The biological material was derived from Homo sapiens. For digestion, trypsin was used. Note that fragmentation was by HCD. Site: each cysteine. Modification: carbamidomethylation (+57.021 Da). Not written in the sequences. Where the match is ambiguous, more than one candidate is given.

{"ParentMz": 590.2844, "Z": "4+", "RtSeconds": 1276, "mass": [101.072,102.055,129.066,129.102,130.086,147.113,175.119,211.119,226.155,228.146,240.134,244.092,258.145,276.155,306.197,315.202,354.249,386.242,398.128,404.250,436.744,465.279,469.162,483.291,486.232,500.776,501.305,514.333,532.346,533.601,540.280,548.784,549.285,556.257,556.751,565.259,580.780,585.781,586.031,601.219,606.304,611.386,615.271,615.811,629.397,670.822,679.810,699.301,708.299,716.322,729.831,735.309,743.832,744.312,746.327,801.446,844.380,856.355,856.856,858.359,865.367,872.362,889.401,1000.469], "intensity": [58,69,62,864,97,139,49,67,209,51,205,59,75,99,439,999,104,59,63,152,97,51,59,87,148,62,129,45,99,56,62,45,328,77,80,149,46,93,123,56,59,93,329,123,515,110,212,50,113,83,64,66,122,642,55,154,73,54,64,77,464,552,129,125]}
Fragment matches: {"147.113": "y1", "276.155": "y2", "404.250": "y3", "532.346": "y4", "629.397": "y5", "315.202": "y5++", "801.446": "y7", "436.744": "y8++", "500.776": "y10++", "228.146": "b2", "486.232": "b4", "615.271": "b5", "744.312": "b6", "1000.469": "b8", "565.259": "b9++", "708.299": "b13++", "865.367": "b17++", "129.102": "y1-H2O", "130.086": "y1-NH3", "258.145": "y2-H2O", "386.242": "y3-H2O", "514.333": "y4-H2O", "611.386": "y5-H2O", "306.197": "y5-H2O++", "549.285": "y11-H2O++", "606.304": "y13-H2O++", "670.822": "y14-H2O++", "211.119": "b2-NH3", "556.257": "b9-H2O++", "556.751": "b9-NH3++", "699.301": "b13-H2O++", "735.309": "b14-NH3++", "856.355": "b17-H2O++", "856.856": "b17-NH3++", "716.322": "a6", "585.781": "p-H2O++++", "586.031": "p-NH3++++", "129.066": "internal GA", "226.155": "internal PK", "244.092": "internal EGG", "354.249": "internal PKK", "483.291": "internal PKKE", "101.072": "Imm-Q", "102.055": "Imm-E"}
Putative IDs: {"AREEEEQKEGGDGAAGDPKKEK": "99%"}
Molecular formula: C95H156N30O40 | Calculated monoisotopic mass: 2357.1095 Da | Explained intensity: 78% | Cleavages seen: 15 of 21 | Protein's organism: Homo sapiens | Precursor neutral mass: 2357.108 Da | Residues whose order the peaks leave open: A1-R2, Q7-K8, G10-D12, G16-D17